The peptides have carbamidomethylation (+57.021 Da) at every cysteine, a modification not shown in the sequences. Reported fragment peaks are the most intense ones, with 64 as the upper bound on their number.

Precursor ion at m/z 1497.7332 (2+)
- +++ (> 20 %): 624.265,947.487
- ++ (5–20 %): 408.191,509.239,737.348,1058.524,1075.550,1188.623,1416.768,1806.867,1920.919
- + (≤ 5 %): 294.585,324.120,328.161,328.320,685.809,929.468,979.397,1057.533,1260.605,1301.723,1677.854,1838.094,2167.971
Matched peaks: 408.191 is y3 +CTK | 509.239 is y4 +T | 624.265 is y5 +D | 737.348 is y6 +I | 947.487 is y8 +PI | 1075.550 is y9 +Q | 1188.623 is y10 +L | 1301.723 is y11 +L | 1677.854 is y14 +FDN | 1806.867 is y15 +E | 1920.919 is y16 +N | 929.468 is y8-H2O | 1057.533 is y9-H2O | 1058.524 is y9-NH3
Suggested sequence: LLEETQLDMNEFDNLLQPIIDTCTK selected as M+1 (90%)
Elemental formula: C129H209N31O46S2
Cleavages seen: 11 of 24
Species: Homo sapiens
Measured neutral mass: 2993.452 Da (M+1 peak)
Order taken from the database: L1-M9, F12-N14, P18-I19, C23-K25

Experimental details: Taxon: Homo sapiens. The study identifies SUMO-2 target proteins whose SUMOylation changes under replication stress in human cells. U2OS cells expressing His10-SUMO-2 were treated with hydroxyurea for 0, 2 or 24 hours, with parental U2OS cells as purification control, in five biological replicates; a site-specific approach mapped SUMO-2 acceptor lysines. Conditions of this sample: strain: U2OS; treatment: untreated; time: 0 h; extract: His10-SUMO-2 conjugate purification (denaturing). The proteins had been digested by trypsin. Fragment ions were generated by HCD.